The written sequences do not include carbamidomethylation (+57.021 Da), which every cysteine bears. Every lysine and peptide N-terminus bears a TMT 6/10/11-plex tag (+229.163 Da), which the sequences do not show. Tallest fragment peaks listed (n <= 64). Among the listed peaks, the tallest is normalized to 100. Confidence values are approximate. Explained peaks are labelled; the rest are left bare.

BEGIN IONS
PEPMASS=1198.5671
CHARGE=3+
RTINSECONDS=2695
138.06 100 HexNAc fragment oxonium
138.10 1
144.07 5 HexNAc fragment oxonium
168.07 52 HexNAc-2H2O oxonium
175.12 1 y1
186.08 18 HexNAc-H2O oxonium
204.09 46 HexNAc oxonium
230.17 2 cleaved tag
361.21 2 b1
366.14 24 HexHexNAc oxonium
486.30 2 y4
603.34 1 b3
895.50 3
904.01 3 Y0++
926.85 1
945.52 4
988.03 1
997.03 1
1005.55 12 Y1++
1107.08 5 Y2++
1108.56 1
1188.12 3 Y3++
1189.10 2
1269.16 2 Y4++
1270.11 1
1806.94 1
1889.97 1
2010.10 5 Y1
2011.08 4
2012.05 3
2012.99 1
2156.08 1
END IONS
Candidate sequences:
- MIENGSLSFLPTLR, glycosylated (about 1785 Da of glycan, composition uncertain), taking the precursor as the M+2 isotope peak [good]
Measured neutral mass: 3592.679 Da

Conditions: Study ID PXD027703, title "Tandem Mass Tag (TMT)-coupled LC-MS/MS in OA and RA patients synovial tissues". Organism of origin: Homo sapiens. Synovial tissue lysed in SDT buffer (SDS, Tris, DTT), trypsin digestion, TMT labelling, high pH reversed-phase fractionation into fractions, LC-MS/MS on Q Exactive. Recorded for this sample: run type: fraction series; material: synovial tissue; mixed groups: rheumatoid arthritis pools and osteoarthritis pools; extract: high pH reversed-phase peptide fraction. Cleavage enzyme: trypsin. Instrument and fragmentation method: Q Exactive, HCD.